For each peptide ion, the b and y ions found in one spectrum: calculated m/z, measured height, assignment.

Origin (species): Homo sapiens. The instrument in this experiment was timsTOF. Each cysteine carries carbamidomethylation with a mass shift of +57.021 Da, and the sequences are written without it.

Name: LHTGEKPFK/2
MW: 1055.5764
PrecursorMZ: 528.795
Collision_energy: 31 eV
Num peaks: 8
251.150 100 b2
391.234 77 y3
519.329 70 y4
666.357 24 b6
705.393 24 y6
806.441 43 y7
910.478 43 b8
943.500 59 y8

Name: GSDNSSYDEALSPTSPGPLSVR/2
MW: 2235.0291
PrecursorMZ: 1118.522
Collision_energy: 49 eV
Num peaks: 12
548.195 26 b6
571.356 65 y5
628.378 78 y6
725.430 100 y7
812.462 32 y8
913.510 84 y9
955.328 26 b9
1010.563 49 y10
1026.365 53 b10
1097.595 72 y11
1139.449 99 b11
1226.481 58 b12

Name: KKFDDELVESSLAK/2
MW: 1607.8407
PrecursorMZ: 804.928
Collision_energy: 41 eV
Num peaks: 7
257.197 86 b2
634.341 24 y6
846.493 100 y8
975.536 86 y9
1090.563 82 y10
1352.658 43 y12
1462.742 83 b13

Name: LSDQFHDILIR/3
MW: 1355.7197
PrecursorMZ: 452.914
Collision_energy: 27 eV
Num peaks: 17
288.203 28 y2
383.732 25 y6^2+
401.287 25 y3
444.209 36 b4
457.266 23 y7^2+
514.371 86 y4
521.296 28 y8^2+
578.809 70 y9^2+
622.325 52 y10^2+
629.398 63 y5
728.336 14 b6
766.457 100 y6
843.363 20 b7
913.525 41 y7
956.447 20 b8
1041.584 15 y8
1069.531 2 b9

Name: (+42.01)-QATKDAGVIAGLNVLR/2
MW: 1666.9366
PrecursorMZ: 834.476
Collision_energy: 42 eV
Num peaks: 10
471.256 17 b4
501.314 6 y4
671.420 41 y6
742.457 57 y7
855.541 100 y8
954.609 36 y9
1011.631 66 y10
1054.553 18 b11
1082.668 30 y11
1197.695 22 y12

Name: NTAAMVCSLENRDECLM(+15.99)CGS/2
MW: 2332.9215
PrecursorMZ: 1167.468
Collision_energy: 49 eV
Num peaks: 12
358.172 100 b4
470.137 91 y4
489.213 34 b5
583.221 93 y5
588.281 62 b6
748.312 51 b7
835.344 56 b8
872.295 44 y7
987.322 60 y8
1347.614 33 b12
1499.592 25 y12
1591.684 44 b14

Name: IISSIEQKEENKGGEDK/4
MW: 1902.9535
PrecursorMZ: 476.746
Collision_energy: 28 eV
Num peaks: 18
262.140 22 y2
391.182 24 y3
401.239 7 b4
438.707 28 y8^2+
448.204 24 y4
450.263 6 b8^2+
505.225 50 y5
567.275 21 y10^2+
631.305 74 y11^2+
633.320 14 y6
695.826 100 y12^2+
747.363 8 y7
752.368 17 y13^2+
795.884 14 y14^2+
839.400 5 y15^2+
876.406 42 y8
1005.448 19 y9
1133.543 21 y10

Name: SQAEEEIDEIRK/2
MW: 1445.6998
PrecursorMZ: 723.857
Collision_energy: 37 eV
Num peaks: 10
416.298 68 y3
545.220 36 b5
660.367 100 y5
674.263 11 b6
773.452 64 y6
902.494 55 y7
1031.537 40 y8
1144.500 37 b10
1160.579 33 y9
1231.616 22 y10

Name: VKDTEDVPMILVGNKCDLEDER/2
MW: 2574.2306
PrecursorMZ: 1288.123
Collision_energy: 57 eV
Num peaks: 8
419.188 100 y3
573.288 23 b5
661.315 68 y5
776.342 61 y6
787.383 72 b7
1015.477 62 b9
1064.468 73 y8
1235.532 82 y10